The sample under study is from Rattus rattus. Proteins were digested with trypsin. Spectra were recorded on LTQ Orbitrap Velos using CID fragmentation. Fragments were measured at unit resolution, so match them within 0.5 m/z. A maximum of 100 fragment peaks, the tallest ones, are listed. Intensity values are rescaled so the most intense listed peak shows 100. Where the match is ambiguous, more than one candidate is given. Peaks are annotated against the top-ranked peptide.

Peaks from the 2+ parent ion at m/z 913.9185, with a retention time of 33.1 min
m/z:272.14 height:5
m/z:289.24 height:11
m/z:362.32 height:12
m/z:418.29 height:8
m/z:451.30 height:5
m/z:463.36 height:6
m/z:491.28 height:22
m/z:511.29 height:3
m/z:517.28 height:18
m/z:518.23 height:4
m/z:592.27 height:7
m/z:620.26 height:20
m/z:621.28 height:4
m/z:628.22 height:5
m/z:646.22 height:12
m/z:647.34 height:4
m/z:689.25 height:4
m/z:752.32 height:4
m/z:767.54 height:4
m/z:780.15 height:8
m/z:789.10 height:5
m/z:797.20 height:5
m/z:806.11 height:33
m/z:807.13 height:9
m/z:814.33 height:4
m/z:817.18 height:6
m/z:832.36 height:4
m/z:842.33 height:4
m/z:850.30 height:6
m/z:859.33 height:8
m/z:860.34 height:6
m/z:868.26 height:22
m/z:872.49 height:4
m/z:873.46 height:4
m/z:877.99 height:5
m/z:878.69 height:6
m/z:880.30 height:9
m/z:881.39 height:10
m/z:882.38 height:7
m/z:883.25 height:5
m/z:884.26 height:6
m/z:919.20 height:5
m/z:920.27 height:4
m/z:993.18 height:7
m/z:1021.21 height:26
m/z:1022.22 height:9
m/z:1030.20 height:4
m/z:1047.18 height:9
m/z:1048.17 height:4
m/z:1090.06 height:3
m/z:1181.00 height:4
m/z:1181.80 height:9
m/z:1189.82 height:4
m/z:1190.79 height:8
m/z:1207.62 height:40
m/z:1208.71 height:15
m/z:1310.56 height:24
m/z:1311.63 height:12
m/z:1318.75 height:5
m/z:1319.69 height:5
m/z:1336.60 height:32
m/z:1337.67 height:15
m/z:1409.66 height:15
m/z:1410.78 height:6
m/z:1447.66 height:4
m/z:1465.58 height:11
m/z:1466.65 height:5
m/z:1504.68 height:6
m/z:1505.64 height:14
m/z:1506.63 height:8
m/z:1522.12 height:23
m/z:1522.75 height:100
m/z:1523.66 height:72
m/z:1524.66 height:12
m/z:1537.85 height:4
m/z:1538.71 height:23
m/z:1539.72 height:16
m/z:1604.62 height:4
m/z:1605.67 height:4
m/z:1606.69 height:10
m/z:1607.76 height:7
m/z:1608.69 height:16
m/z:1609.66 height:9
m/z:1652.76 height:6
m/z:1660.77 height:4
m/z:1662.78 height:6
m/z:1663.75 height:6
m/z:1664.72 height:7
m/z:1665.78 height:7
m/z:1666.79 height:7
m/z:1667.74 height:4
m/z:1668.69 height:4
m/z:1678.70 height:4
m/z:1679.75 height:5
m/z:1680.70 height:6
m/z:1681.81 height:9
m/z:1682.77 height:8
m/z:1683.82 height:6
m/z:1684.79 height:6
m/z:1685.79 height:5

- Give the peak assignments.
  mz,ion
289.24,y2
418.29,y3
517.28,y4
646.22,y5
806.11,y6
1207.62,y9
1336.60,y10
1465.58,y11
362.32,b1
491.28,b2
620.26,b3
780.15,b4
1310.56,b8
1409.66,b9
1538.71,b10
1652.76,b11
272.14,y2-NH3
628.22,y5-H2O
1447.66,y11-H2O
463.36,a2
592.27,a3
752.32,a4
880.30,a5
518.23,y4 13C
621.28,b3 13C
647.34,y5 13C
807.13,y6 13C
1208.71,y9 13C
1311.63,b8 13C
1337.67,y10 13C
1410.78,b9 13C
1466.65,y11 13C
1539.72,b10 13C

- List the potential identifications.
  [+304.2054]-GEEC[+57.0215]QLC[+57.0215]EVENR 99%